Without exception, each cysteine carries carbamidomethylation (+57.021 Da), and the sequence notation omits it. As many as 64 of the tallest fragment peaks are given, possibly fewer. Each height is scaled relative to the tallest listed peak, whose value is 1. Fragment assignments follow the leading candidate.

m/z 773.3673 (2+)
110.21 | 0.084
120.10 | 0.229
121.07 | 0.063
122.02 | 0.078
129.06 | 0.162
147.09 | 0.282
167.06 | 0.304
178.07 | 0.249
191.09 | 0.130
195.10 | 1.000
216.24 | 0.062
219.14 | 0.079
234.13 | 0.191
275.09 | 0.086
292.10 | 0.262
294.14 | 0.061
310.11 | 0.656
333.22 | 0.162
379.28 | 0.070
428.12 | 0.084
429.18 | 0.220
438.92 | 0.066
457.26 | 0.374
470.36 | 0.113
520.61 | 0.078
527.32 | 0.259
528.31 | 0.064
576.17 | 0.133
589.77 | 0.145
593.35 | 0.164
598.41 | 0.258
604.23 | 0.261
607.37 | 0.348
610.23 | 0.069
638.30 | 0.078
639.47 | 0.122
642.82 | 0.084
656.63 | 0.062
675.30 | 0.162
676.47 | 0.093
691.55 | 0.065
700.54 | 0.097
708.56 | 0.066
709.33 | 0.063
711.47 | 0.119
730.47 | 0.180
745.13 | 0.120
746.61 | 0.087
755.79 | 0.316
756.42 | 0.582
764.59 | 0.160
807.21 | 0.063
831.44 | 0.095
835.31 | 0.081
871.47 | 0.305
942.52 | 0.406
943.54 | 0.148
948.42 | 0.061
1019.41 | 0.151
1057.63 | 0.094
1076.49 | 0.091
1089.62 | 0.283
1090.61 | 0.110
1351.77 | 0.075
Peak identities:
147.09  y1
234.13  y2
333.22  y3
470.36  y4
527.32  y5
598.41  y6
711.47  y7
871.47  y8
942.52  y9
1089.62  y10
1351.77  y12
745.13  y13²⁺
195.10  b2
310.11  b3
457.26  b4
604.23  b5
675.30  b6
835.31  b7
948.42  b8
1019.41  b9
1076.49  b10
607.37  b11²⁺
700.54  b13²⁺
129.06  y1-H2O
216.24  y2-H2O
178.07  b2-NH3
292.10  b3-H2O
167.06  a2
429.18  a4
764.59  parent-H2O²⁺
110.21  imm(H)
120.10  imm(F)
528.31  y5 M+1
943.54  y9 M+1
1090.61  y10 M+1
Leading candidate: GHDFFACLAGHVSK
Confidence: 99%
Could also be: none in contention
PTMs: only the fixed ones | Elemental formula: C69H100N20O19S | Monoisotopic mass: 1544.7194 Da | Error: +0.4 ppm | Explained intensity: 70% | Cleavages seen: 13 of 13 | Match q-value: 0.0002

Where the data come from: Species in the dataset: Rhizobium sp. Leaf68 and Sphingomonas sp. Leaf257. The protease used was trypsin. Note that the data were acquired on Orbitrap Fusion with HCD fragmentation. The fragment scans are low resolution (about ±0.5 m/z).